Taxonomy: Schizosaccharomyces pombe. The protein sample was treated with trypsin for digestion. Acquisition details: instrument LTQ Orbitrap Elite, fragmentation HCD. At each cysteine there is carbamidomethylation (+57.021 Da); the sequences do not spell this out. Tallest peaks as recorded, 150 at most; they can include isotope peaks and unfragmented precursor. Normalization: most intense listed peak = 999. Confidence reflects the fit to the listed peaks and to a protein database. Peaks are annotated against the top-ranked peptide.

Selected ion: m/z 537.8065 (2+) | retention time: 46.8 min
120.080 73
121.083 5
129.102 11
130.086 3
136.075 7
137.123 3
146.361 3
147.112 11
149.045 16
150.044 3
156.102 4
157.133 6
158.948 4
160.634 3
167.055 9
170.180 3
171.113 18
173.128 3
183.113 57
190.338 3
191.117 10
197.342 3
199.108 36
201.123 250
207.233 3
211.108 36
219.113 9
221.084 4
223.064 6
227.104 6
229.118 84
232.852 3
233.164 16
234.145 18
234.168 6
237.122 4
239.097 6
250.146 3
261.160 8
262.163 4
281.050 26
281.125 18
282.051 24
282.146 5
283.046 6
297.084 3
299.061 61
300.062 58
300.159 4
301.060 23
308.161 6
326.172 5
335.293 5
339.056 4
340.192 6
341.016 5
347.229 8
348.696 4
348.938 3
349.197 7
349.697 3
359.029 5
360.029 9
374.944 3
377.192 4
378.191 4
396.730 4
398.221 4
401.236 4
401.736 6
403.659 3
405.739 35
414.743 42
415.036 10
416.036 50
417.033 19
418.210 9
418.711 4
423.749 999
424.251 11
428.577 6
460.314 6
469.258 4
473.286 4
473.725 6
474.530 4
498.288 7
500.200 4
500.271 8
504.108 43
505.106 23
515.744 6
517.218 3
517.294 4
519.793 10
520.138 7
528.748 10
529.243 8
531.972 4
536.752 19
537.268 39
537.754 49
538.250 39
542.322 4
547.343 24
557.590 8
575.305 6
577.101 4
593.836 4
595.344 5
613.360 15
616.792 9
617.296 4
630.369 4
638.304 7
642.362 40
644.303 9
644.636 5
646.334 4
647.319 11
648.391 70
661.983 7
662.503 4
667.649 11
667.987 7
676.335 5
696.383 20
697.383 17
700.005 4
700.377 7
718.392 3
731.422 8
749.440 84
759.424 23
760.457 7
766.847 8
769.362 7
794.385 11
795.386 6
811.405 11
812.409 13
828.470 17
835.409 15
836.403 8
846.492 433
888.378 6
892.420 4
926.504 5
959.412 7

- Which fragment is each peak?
  147.112,y1 +K
234.145,y2 +S
347.229,y3 +L
460.314,y4 +L
547.343,y5 +S
648.391,y6 +T
749.440,y7 +T
846.492,y8 +P
423.749,y8 2+
473.286,y9 2+ +V
229.118,b2 +EV
326.172,b3 +P
129.102,y1-H2O
130.086,y1-NH3
731.422,y7-H2O
414.743,y8-H2O 2+
211.108,b2-H2O
308.161,b3-H2O
201.123,a2
171.113,int. PT-CO
199.108,int. PT
401.236,int. SLLS
500.271,int. PTTSL
424.251,y8 2+ iso1

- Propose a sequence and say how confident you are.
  {"EVPTTSLLSK": "near certain"}

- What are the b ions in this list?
  b2 and b3.

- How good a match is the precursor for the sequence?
  From the calculated m/z, 537.8057, an error of +1.5 ppm follows.

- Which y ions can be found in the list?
  y1, y2, y3, y4, y5, y6, y7, y8 and y9.

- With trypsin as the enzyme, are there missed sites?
  Missed cleavages: none.